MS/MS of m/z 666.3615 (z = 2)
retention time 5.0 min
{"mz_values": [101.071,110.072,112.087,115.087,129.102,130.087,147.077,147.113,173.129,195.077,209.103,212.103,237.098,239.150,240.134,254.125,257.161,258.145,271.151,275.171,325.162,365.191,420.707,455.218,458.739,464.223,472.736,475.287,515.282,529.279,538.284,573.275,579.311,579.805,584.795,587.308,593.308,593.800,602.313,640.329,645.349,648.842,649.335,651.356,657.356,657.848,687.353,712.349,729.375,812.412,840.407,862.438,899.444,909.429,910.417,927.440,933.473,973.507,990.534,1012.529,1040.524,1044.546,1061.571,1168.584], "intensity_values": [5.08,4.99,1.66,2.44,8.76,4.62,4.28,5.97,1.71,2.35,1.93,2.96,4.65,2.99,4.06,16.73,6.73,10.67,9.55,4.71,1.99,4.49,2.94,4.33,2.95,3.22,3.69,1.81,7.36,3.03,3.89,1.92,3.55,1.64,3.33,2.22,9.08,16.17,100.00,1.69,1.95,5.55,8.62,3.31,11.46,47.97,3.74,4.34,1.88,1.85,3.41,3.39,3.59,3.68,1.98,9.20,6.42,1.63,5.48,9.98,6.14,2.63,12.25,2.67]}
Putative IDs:
1) NRAGSSRQSIQK: very strong, 99%
Chemical formula: C52H94N22O19; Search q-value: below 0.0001; Precursor neutral mass: 1330.708 Da
Fragment ions: Imm-Q (101.07), Imm-R-NH3 (112.09), y1-H2O (129.10), y1-NH3 (130.09), y1 (147.11), b2-NH3 (254.13), y2-H2O (257.16), y2-NH3 (258.15), b2 (271.15), y2 (275.17), b3-NH3 (325.16), b7++ (365.19), b8-NH3++ (420.71), b9-NH3++ (464.22), b9++ (472.74), y4 (475.29), b10++ (529.28), b6 (573.28), b11-NH3++ (584.80), b11++ (593.31), p-H2O++ (657.36), p-NH3++ (657.85), b7-NH3 (712.35), b7 (729.38), b8-NH3 (840.41), b9-NH3 (927.44), y9-NH3 (973.51), y9 (990.53), b10-NH3 (1040.52), y10-NH3 (1044.55), y10 (1061.57), b11-NH3 (1168.58)

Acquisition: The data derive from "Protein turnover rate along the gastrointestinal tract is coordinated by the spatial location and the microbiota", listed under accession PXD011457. The biological source of the sample is Mus musculus. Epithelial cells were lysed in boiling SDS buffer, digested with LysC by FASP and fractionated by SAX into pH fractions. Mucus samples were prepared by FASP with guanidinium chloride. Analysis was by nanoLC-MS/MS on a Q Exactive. Sample conditions: fraction: SAX fraction pH 11. Which fragmentation method? HCD.